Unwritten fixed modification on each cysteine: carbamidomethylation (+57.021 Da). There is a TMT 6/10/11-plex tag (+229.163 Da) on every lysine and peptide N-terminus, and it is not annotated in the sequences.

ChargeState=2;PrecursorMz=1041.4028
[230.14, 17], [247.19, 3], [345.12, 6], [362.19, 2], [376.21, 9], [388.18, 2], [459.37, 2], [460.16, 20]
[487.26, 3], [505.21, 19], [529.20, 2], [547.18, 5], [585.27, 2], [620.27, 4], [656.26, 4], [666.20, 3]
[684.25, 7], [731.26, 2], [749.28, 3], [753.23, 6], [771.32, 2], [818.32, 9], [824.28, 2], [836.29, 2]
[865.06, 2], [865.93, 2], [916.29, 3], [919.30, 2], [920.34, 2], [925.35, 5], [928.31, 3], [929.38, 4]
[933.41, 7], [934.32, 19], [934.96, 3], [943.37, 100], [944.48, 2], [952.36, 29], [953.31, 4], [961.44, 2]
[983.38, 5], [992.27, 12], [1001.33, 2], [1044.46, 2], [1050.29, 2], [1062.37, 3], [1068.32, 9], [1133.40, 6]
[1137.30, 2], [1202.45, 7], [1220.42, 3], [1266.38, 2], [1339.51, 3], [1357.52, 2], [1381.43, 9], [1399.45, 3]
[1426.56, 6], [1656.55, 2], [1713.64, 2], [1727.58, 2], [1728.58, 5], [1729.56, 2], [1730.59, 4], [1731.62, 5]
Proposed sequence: DDSHS[+79.9663]AEDS[+79.9663]EDEK - 95%
Mods: phosphorylation on S5 and phosphorylation on S9
Share of listed intensity explained: 36%
Protein match: Nuclear ubiquitous casein and cyclin-dependent kinase substrate 1 (NUCKS1, Q9H1E3)
Position in protein: 71-83
Protein's organism: Homo sapiens
Precursor neutral mass: 2080.791 Da
Ions assigned: 345.12 -> b1; 376.21 -> y1; 460.16 -> b2; 487.26 -> y2-18; 505.21 -> y2; 529.20 -> b3-18; 547.18 -> b3; 620.27 -> y3; 656.26 -> a4; 666.20 -> b4-18; 684.25 -> b4; 749.28 -> y4; 753.23 -> b5-98; 818.32 -> y5-98; 824.28 -> b6-98; 916.29 -> y5; 933.41 -> y6-98; 953.31 -> b7-98; 992.27 -> p-98(2+); 1062.37 -> y7-98; 1068.32 -> b8-98; 1133.40 -> y8-98; 1381.43 -> y9-17

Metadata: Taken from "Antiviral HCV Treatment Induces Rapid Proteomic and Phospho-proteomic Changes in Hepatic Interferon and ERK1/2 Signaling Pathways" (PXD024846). The analysed material came from Homo sapiens. Conditions of this sample: material: liver biopsy; clinical group: chronic hepatitis C virus infection; treatment: before and after direct-acting antiviral therapy mixed in TMT plex. Spectra were acquired on Orbitrap Fusion. MS2 resolution: low (0.5 m/z tolerance).